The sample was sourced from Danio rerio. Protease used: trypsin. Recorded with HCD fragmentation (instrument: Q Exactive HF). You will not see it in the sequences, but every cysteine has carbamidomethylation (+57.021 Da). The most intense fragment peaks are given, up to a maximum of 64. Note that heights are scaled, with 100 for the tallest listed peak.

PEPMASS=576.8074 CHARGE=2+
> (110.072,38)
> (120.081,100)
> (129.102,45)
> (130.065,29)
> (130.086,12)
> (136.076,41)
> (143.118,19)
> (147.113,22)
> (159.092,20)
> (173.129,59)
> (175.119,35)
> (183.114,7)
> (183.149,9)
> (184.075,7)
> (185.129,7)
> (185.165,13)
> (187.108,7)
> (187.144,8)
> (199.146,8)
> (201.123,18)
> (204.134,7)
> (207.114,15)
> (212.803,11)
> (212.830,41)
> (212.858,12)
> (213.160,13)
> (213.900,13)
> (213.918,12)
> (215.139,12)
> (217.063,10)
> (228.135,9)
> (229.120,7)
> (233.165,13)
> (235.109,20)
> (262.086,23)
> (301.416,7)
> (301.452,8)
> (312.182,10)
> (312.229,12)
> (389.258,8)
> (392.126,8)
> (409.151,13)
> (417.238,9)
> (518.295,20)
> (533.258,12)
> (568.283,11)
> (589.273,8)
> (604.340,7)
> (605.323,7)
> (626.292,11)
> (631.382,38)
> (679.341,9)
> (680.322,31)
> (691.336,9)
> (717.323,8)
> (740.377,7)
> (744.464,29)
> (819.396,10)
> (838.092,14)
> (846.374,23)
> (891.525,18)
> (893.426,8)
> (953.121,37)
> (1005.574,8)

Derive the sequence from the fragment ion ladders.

From precursor m/z 576.8074 and charge 2+, the neutral mass comes to 1151.600 Da.

y-ion ladder, read starting at the C-terminus, from H2O plus a proton (19.018):
y1 175.119: +156.101 = R
y3 389.258: +214.139 = possibly L/I + T (order not shown)
y4 518.295: +129.037 = E
y5 631.382: +113.087 = L/I
y6 744.464: +113.082 = L/I
y7 891.525: +147.061 = F
y8 1005.574: +114.049 = N
From: last y ion; to: whole peptide (MH+); difference: 147.03 = M(+15.99)

Take a proton (1.007) as the start and read the b series from the N-terminus:
b2 262.086: +261.079 = possibly C(+57.02) + T, or M(+15.99) + N (order not shown)
b3 409.151: +147.065 = F

These singly charged ions give only part of the sequence: M(+15.99)NFLLE[gap 214.139]R. Read L as L or I.

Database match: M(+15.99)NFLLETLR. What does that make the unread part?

214.139: TL, 214.132 by calculation
Peptide mass: 1151.601 Da (calculated).

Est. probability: 99%
Explained peaks: immonium F (120.081); y1 (175.119); b2 (262.086); y3 (389.258); b3-NH3 (392.126); b3 (409.151); y4 (518.295); y5 (631.382); y6 (744.464); y7 (891.525); y8 (1005.574)